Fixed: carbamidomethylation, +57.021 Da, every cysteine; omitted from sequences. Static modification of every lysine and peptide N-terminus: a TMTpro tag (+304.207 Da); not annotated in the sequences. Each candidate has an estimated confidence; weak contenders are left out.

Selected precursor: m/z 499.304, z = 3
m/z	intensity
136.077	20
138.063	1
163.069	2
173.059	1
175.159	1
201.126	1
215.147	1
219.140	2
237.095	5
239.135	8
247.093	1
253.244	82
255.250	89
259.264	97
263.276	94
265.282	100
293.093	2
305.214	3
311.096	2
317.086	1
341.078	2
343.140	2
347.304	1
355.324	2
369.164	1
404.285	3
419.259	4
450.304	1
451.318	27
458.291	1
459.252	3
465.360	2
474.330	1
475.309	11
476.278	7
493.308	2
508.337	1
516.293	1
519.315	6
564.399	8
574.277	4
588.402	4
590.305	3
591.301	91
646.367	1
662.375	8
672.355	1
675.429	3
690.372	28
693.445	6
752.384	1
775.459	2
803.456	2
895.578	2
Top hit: NGDVIELK
Confidence in the match: confident
Modified residues: only the fixed ones | Chemical formula: C54[13C]14H116N12[15N]4O20 | Intensity explained: 26% | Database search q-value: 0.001 | Order taken from the database: none
What each peak is:
451.32  y1
564.40  y2
693.45  y3
419.26  b1
476.28  b2
591.30  b3
690.37  b4
803.46  b5
675.43  y3-H2O
459.25  b2-NH3
574.28  b3-NH3
672.36  b4-H2O
662.38  a4
775.46  a5
305.21  whole tag

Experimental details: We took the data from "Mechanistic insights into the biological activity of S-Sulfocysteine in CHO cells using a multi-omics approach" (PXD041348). Origin (species): Cricetulus griseus. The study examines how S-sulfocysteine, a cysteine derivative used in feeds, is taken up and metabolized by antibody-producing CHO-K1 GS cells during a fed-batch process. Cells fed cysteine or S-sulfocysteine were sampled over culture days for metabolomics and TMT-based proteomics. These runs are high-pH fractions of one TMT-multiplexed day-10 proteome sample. Sample details: run type: fraction series; strain: CHO-K1 GS; material: cells; extract: tryptic peptides, high pH reversed-phase fraction; fraction: fraction 2. The protease used was trypsin. Analysis was carried out on timsTOF Pro.